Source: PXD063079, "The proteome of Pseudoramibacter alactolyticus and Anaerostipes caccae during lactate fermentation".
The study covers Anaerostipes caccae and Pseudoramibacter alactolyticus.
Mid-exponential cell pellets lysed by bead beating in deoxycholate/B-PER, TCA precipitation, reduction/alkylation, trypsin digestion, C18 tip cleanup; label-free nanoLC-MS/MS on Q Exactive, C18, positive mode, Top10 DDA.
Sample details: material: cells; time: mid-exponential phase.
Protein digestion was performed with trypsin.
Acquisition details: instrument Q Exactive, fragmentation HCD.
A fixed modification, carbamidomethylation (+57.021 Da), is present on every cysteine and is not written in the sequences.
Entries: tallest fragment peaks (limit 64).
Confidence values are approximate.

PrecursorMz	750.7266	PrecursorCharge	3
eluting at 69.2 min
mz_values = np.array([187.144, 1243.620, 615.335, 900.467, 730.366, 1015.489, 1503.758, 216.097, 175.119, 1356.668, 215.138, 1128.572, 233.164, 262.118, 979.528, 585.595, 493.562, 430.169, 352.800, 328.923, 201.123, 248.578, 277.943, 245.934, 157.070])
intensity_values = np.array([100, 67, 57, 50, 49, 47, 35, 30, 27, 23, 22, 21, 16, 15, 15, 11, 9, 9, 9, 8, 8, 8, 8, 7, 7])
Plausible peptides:
#1 TITNFGIFIDLDGIDGFVHR - almost certain, 99%
PTMs: none
Molecular formula: C104H156N26O30
Explained intensity: 82%
Backbone bonds with an ion: 10 of 19
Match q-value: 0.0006
Neutral mass: 2249.158 Da
Order not fixed by the main ion series: T1-I2, T3-I7, G13-I14, G16-H19
Identified fragments: 175.119 -> y1 +R | 615.335 -> y5 | 730.366 -> y6 +D | 900.467 -> y8 +GI | 1015.489 -> y9 +D | 1128.572 -> y10 +L | 1243.620 -> y11 +D | 1356.668 -> y12 +I | 1503.758 -> y13 +F | 215.138 -> b2 +TI | 187.144 -> a2 | 216.097 -> int. TN | 262.118 -> int. NF